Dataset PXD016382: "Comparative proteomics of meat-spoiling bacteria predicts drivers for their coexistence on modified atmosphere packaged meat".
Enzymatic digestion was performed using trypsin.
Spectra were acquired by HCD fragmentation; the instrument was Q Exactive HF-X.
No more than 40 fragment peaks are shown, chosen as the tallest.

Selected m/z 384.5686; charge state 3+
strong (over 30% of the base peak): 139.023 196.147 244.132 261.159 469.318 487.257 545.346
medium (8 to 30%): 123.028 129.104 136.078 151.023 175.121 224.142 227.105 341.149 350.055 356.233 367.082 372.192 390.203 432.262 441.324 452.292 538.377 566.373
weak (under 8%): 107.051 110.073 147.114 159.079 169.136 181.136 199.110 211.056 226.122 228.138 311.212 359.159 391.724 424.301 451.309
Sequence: KLNLPVPENK, almost certain
Elemental formula: C52H90N14O15; Calculated monoisotopic mass: 1150.6710 Da; Mass error: +11.2 ppm; Share of listed intensity explained: 56%; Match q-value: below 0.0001
Labelled peaks: [(469.318, "b4"), (487.257, "y4"), (261.159, "y2"), (244.132, "y4^2"), (566.373, "b5"), (452.292, "b4-NH3"), (129.104, "y1-H2O"), (227.105, "internal PE"), (341.149, "internal PEN"), (372.192, "y3-H2O"), (356.233, "b3"), (441.324, "a4"), (390.203, "y3"), (538.377, "a5"), (147.114, "y1"), (199.110, "internal PE-CO"), (451.309, "b4-H2O"), (228.138, "internal LN")]